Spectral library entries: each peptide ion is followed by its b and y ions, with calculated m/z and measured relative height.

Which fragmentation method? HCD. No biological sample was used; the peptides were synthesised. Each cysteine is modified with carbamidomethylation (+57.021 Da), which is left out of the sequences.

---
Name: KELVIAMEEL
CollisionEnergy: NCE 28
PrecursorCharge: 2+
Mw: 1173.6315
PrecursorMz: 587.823
mzs: [1043.544,914.502,804.417,785.459,705.349,654.419,592.265,583.381,522.276,521.228,470.297,457.754,393.233,390.187,371.229,327.713,261.145,258.145,132.102]
intensities: [74,86,1,75,11,73,21,91,9,15,47,12,4,25,17,5,32,12,100]
ion: ["b9","b8","y7","b7","y6","b6","y5","b5","b9++","y4","b4","b8++","b7++","y3","b3","b6++","y2","b2","y1"]

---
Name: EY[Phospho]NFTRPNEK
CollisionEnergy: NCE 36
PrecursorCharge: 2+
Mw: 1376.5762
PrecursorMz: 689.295
mzs: [1231.478,1102.435,1005.511,891.468,744.400,643.352,634.191,624.774,503.259,487.251,487.122,446.238,390.198,373.080,276.155,147.113]
intensities: [20,12,76,70,100,53,5,15,15,83,24,4,13,25,24,56]
ion: ["b9","b8","y8","y7","y6","y5","b4","y9++","y8++","y4","b3","y7++","y3","b2","y2","y1"]

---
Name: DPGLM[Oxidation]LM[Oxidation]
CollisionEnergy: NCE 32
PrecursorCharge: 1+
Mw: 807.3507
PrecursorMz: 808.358
mzs: [693.331,643.312,530.228,426.173,383.193,279.137,270.108,213.087,166.053]
intensities: [20,51,100,60,47,77,67,21,59]
ion: ["y6","b6","b5","y3","b4","y2","b3","b2","y1"]

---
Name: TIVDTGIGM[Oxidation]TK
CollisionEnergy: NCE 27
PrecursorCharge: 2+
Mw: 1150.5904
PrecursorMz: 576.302
mzs: [937.466,838.398,723.371,622.323,587.304,565.301,530.282,469.237,452.217,429.234,395.196,362.189,314.207,248.160,215.139]
intensities: [100,47,25,20,1,6,2,4,18,4,3,2,9,3,85]
ion: ["y9","y8","y7","y6","b6","y5","b5","y9++","y4","b4","y3","y7++","b3","y2","b2"]

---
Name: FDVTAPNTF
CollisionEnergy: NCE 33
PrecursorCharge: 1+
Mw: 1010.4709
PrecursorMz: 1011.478
mzs: [549.267,534.256,478.230,463.219,381.177,362.171,267.134,263.103,166.086]
intensities: [8,6,100,7,9,10,9,4,3]
ion: ["y5","b5","y4","b4","y3","b3","y2","b2","y1"]

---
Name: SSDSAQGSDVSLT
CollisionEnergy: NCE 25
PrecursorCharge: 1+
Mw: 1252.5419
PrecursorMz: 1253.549
mzs: [1134.491,1079.485,1021.407,964.458,934.375,877.426,835.306,806.389,720.279,678.330,633.247,576.226,448.167]
intensities: [64,3,39,5,100,8,45,22,14,13,10,21,3]
ion: ["b12","y11","b11","y10","b10","y9","b9","y8","b8","y7","b7","b6","b5"]

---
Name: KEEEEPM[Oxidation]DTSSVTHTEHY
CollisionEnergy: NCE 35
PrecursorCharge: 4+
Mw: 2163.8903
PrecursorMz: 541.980
mzs: [1276.544,1060.469,973.437,886.405,787.337,760.820,742.325,712.293,686.289,645.273,638.776,581.262,549.230,530.738,516.230,507.549,487.222,448.183,443.706,394.172,387.187,371.666,343.648,323.140,319.140,258.145,182.081]
intensities: [3,11,14,9,40,5,6,11,24,100,34,23,27,36,25,45,16,9,3,20,11,3,16,3,28,10,44]
ion: ["y11","y9","y8","y7","y6","y13++","b6","y12++","y5","b5","y11++","y10++","y4","y9++","b4","y13+++","y8++","y3","y7++","y6++","b3","b6++","y5++","b5++","y2","b2","y1"]

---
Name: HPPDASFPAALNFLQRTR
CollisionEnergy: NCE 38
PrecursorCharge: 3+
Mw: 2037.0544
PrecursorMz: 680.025
mzs: [1286.733,951.005,934.522,932.479,902.479,853.952,796.439,760.920,752.336,717.404,673.410,643.870,560.326,559.825,518.236,447.199,276.167,235.119,175.119]
intensities: [11,18,3,2,87,59,100,27,3,18,2,64,5,3,6,1,6,88,28]
ion: ["y11","y17++","y7","b17++","y16++","y15++","y14++","y13++","b7","y12++","y5","y11++","y4","y9++","b5","b4","y2","b2","y1"]

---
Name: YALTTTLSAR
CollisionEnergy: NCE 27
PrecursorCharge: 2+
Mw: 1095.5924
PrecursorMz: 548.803
mzs: [933.536,862.499,749.415,648.367,547.320,449.239,446.272,431.753,375.211,348.192,333.188,324.687,246.156,235.108,175.119]
intensities: [19,77,100,65,30,10,14,6,1,17,11,1,3,98,3]
ion: ["y9","y8","y7","y6","y5","b4","y4","y8++","y7++","b3","y3","y6++","y2","b2","y1"]

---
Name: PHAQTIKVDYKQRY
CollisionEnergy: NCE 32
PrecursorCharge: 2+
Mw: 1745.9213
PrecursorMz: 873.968
mzs: [1512.817,1441.780,1313.721,1212.674,1099.589,990.537,971.495,875.510,872.426,825.442,783.431,776.441,757.399,756.912,721.394,657.364,648.346,594.336,550.298,535.262,466.241,434.215,338.182,306.156,235.119]
intensities: [41,23,25,21,40,12,26,4,20,60,8,5,68,45,6,5,8,9,2,11,5,13,5,18,100]
ion: ["y12","y11","y10","y9","y8","b9","y7","b8","y6","y13++","b13++","b7","y5","y12++","y11++","y10++","b6","y4","y8++","b5","y3","b4","y2","b3","b2"]

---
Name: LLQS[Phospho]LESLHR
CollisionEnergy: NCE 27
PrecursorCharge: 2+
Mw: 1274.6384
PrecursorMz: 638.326
mzs: [1101.534,1049.478,921.419,754.421,641.337,581.784,525.242,512.294,425.262,355.234,312.178,227.175,175.119]
intensities: [13,20,47,44,100,57,31,75,15,24,39,51,47]
ion: ["b9","y8","y7","y6","y5","y9++","y8++","y4","y3","b3","y2","b2","y1"]